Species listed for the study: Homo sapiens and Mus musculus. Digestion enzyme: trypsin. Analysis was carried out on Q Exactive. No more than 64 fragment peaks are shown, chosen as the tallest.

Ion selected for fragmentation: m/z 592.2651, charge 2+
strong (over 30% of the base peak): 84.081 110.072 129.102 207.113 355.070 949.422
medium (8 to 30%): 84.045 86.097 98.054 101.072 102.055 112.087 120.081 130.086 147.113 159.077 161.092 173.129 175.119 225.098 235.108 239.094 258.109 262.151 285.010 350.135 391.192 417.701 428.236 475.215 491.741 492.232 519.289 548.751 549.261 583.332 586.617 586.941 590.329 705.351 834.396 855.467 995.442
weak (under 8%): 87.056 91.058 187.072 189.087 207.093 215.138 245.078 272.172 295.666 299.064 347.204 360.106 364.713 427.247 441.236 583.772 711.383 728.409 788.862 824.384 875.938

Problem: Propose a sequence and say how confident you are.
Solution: {"SFDEDAKESR": "high"}

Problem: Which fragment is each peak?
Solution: immonium E-H2O 84.045; immonium K-NH3 84.081; immonium E 102.055; immonium R-NH3 112.087; immonium F 120.081; y1 175.119; a2 207.113; b2 235.108; y2 262.151; y5++ 295.666; b3 350.135; int(DED) 360.106; y3 391.192; y7++ 417.701; y8++ 475.215; y4 519.289; y9++ 548.751; y5 590.329; y6 705.351; y7 834.396; y8 949.422

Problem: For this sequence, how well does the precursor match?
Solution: The expected m/z is 592.2649, making the error +0.3 ppm.